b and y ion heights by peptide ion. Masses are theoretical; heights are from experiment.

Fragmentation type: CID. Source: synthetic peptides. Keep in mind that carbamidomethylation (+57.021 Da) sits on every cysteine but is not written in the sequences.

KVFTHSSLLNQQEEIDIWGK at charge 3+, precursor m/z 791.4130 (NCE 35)
- 228.171 675 <b2>
- 238.647 104 <b4^2+>
- 252.152 319 <y4^2+>
- 307.176 62 <b5^2+>
- 366.208 416 <y6^2+>
- 375.239 943 <b3>
- 390.214 5200 <y3>
- 394.208 175 <b7^2+>
- 450.751 962 <b8^2+>
- 476.287 672 <b4>
- 495.251 773 <y8^2+>
- 503.298 4441 <y4>
- 507.293 3154 <b9^2+>
- 559.280 639 <y9^2+>
- 564.314 2208 <b10^2+>
- 613.346 2554 <b5>
- 618.325 6143 <y5>
- 623.309 1538 <y10^2+>
- 628.343 9429 <b11^2+>
- 680.331 1580 <y11^2+>
- 731.409 5488 <y6>
- 736.873 2722 <y12^2+>
- 756.894 10000 <b13^2+>
- 821.415 4409 <b14^2+>
- 860.451 7617 <y7>
- 877.957 2988 <b15^2+>
- 880.447 662 <y15^2+>
- 900.494 3323 <b8>
- 935.471 5898 <b16^2+>
- 948.976 1431 <y16^2+>
- 989.494 8760 <y8>
- 992.013 7734 <b17^2+>
- 999.500 3059 <y17^2+>
- 1013.578 3176 <b9>
- 1073.034 6069 <y18^2+>
- 1085.052 3306 <b18^2+>
- 1113.563 1063 <b19^2+>
- 1117.552 5283 <y9>
- 1122.568 7432 <y19^2+>
- 1127.621 2249 <b10>
- 1245.611 1213 <y10>
- 1255.679 1328 <b11>
- 1359.654 2433 <y11>
- 1383.738 114 <b12>
- 1472.738 392 <y12>

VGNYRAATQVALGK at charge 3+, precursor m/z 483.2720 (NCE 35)
- 136.074 3 <immonium Y>
- 147.113 105 <y1>
- 157.097 698 <b2>
- 159.113 11 <y3^2+>
- 194.631 63 <y4^2+>
- 204.134 540 <y2>
- 244.166 167 <y5^2+>
- 271.140 321 <b3>
- 295.656 440 <b5^2+>
- 308.195 500 <y6^2+>
- 317.218 1010 <y3>
- 331.174 85 <b6^2+>
- 358.719 1927 <y7^2+>
- 366.693 402 <b7^2+>
- 388.255 2795 <y4>
- 394.237 393 <y8^2+>
- 417.217 582 <b8^2+>
- 429.756 2203 <y9^2+>
- 434.203 327 <b4>
- 487.324 620 <y5>
- 507.806 768 <y10^2+>
- 530.780 754 <b10^2+>
- 566.299 554 <b11^2+>
- 589.338 6733 <y11^2+>
- 615.382 1888 <y6>
- 622.841 421 <b12^2+>
- 646.359 7285 <y12^2+>
- 651.352 246 <b13^2+>
- 661.342 201 <b6>
- 674.870 10000 <y13^2+>
- 716.430 1760 <y7>
- 732.379 804 <b7>
- 787.467 151 <y8>
- 833.426 247 <b8>
- 858.504 167 <y9>
- 961.485 260 <b9>
- 1014.605 3 <y10>
- 1060.553 6 <b10>
- 1131.591 18 <b11>

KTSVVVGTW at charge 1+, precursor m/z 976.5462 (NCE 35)
- 306.145 109 <y2>
- 317.182 31 <b3>
- 363.166 21 <y3>
- 416.250 785 <b4>
- 462.235 309 <y4>
- 515.319 2455 <b5>
- 561.303 295 <y5>
- 614.387 5635 <b6>
- 660.372 182 <y6>
- 671.409 3044 <b7>
- 747.404 251 <y7>
- 772.456 10000 <b8>
- 848.451 305 <y8>

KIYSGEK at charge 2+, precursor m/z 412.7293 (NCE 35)
- 147.113 1042 <y1>
- 242.186 575 <b2>
- 275.155 206 <b5^2+>
- 276.155 163 <y2>
- 292.140 171 <y5^2+>
- 333.177 294 <y3>
- 339.676 214 <b6^2+>
- 348.682 200 <y6^2+>
- 420.209 536 <y4>
- 492.282 352 <b4>
- 549.303 273 <b5>
- 583.272 9502 <y5>
- 678.346 1847 <b6>
- 696.356 10000 <y6>

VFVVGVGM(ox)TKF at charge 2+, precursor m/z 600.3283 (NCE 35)
- 247.144 5674 <b2>
- 294.181 928 <y2>
- 346.213 8477 <b3>
- 349.681 60 <y6^2+>
- 378.191 90 <y7^2+>
- 395.229 1142 <y3>
- 427.726 71 <y8^2+>
- 445.281 7539 <b4>
- 477.260 1542 <y9^2+>
- 502.302 9541 <b5>
- 517.789 5483 <b10^2+>
- 542.264 1214 <y4>
- 550.794 402 <y10^2+>
- 658.392 894 <b7>
- 698.354 1696 <y6>
- 755.376 10000 <y7>
- 805.428 1238 <b8>
- 854.444 6885 <y8>
- 906.475 2629 <b9>
- 953.512 5054 <y9>
- 1034.570 7378 <b10>
- 1100.581 100 <y10>

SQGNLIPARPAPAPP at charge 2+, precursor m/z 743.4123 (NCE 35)
- 213.123 222 <y2>
- 216.098 65 <b2>
- 273.119 30 <b3>
- 284.160 48 <y3>
- 353.206 160 <y7^2+>
- 381.213 299 <y4>
- 387.162 140 <b4>
- 437.251 149 <y9^2+>
- 452.250 29 <y5>
- 469.264 32 <b9^2+>
- 500.246 422 <b5>
- 517.791 18 <b10^2+>
- 549.303 311 <y6>
- 550.335 281 <y11^2+>
- 553.309 192 <b11^2+>
- 607.356 70 <y12^2+>
- 613.330 2372 <b6>
- 635.867 175 <y13^2+>
- 637.354 176 <b13^2+>
- 685.881 1420 <b14^2+>
- 705.404 330 <y7>
- 776.441 96 <y8>
- 781.420 67 <b8>
- 873.494 10000 <y9>
- 937.521 452 <b9>
- 986.578 1277 <y10>
- 1034.574 8 <b10>
- 1099.662 158 <y11>
- 1105.611 654 <b11>
- 1202.664 18 <b12>
- 1213.705 28 <y12>
- 1270.727 90 <y13>
- 1273.701 1628 <b13>
- 1370.754 6 <b14>